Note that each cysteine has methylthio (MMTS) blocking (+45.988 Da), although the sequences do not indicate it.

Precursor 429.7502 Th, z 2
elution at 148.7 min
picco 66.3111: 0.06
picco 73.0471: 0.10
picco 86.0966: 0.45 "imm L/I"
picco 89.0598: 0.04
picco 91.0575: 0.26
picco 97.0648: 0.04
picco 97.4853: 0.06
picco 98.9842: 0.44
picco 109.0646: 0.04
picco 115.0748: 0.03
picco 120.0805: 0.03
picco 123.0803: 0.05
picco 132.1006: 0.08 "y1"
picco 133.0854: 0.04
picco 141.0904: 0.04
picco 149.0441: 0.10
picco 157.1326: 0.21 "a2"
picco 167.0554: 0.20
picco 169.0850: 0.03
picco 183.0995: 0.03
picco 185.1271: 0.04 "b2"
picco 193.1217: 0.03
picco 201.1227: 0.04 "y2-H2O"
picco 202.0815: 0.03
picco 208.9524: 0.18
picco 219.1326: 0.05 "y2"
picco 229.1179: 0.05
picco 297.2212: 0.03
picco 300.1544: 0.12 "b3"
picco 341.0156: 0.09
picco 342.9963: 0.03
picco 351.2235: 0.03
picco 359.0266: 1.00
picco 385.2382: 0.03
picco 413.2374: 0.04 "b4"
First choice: ALDLLNSI
Posterior probability: 0.98
Runners-up: n/a
Modified residues: none
Calculated monoisotopic mass: 857.4858 Da
Precursor mass error: +0.0 ppm
Matched intensity: 25%
Bonds covered: 5 of 7
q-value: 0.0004
Protein: Vacuolar protein sorting-associated protein VTA1 (VTA1, Q06263)
Order not fixed by the main ion series: A1-L2, L5-N6

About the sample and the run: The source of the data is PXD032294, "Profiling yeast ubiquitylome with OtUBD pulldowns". Sample species: Saccharomyces cerevisiae. The sample: material: whole cell lysate, affinity pulldown eluate; medium: YPD; time: mid-exponential phase. Peptides were produced with trypsin as the protease. The instrument was Q Exactive.